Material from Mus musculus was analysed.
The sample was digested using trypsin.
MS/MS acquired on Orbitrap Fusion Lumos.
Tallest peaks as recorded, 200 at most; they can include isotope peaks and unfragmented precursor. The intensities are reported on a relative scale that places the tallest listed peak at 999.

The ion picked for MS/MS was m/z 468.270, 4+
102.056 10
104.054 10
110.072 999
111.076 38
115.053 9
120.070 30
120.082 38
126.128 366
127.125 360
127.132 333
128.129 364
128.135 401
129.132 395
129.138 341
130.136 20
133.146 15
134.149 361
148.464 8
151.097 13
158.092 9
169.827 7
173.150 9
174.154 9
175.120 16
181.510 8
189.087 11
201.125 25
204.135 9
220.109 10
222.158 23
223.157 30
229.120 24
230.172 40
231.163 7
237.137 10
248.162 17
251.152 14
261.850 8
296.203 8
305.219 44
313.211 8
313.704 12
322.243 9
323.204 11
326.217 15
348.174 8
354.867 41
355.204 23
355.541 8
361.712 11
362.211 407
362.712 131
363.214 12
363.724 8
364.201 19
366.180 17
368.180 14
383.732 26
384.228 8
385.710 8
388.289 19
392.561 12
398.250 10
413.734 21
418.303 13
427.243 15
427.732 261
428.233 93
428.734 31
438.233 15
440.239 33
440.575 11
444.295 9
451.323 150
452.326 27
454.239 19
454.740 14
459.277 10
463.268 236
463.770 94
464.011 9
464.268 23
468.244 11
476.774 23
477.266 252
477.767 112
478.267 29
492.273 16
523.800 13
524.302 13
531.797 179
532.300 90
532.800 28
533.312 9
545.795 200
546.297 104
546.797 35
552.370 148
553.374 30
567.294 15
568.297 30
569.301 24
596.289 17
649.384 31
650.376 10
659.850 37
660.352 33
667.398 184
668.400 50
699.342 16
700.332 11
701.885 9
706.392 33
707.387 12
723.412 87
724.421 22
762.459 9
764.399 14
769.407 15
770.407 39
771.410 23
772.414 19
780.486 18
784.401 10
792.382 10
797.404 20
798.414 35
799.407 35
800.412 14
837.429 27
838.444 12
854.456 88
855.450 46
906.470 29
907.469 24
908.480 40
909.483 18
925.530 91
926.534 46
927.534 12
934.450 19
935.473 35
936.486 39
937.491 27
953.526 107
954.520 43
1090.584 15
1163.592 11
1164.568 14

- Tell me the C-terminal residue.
  Lysine, K.

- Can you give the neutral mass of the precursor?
  Result 1869.051 Da; calc: (m/z − 1.00728) × 4.

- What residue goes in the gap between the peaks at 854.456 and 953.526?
  Taking the difference yields 99.070, in agreement with valine (V), residue mass 99.068.

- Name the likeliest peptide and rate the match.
    (+304.21)-RFDMVHIDTK(+304.21) - 99%

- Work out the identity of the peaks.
  451.323  y1
552.370  y2
667.398  y3
780.486  y4
459.277  y5^2+
231.163  b1^2+
723.412  b3
362.211  b3^2+
854.456  b4
427.732  b4^2+
953.526  b5
477.266  b5^2+
1090.584  b6
545.795  b6^2+
364.201  b6^3+
659.850  b8^2+
440.239  b8^3+
649.384  y3-H2O
650.376  y3-NH3
706.392  b3-NH3
837.429  b4-NH3
925.530  a5
464.011  precursor-NH3^4+
201.125  ID-CO internal
223.157  HI-CO internal
229.120  ID internal
237.137  VH internal
251.152  HI internal
366.180  HID internal
368.180  MVH internal
104.054  Imm-M
110.072  Imm-H
120.082  Imm-F
126.128  reporter ion
127.125  reporter ion
127.132  reporter ion
128.129  reporter ion
128.135  reporter ion
129.132  reporter ion
129.138  reporter ion
130.136  reporter ion
133.146  reporter ion
134.149  reporter ion
111.076  Imm-H isotope
362.712  b3^2+ isotope
363.214  b3^2+ 2nd isotope
428.233  b4^2+ isotope
428.734  b4^2+ 2nd isotope
440.575  b8^3+ isotope
452.326  y1 isotope
477.767  b5^2+ isotope
478.267  b5^2+ 2nd isotope
546.297  b6^2+ isotope
546.797  b6^2+ 2nd isotope
553.374  y2 isotope
660.352  b8^2+ isotope
668.400  y3 isotope
724.421  b3 isotope
926.534  a5 isotope
927.534  a5 2nd isotope

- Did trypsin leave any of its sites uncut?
  The chain stayed uncut after R1, which makes 1.

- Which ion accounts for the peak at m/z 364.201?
  m/z 364.201 is labelled b6^3+, which refers to the first 6 residues (RFDMVH), charge 3+.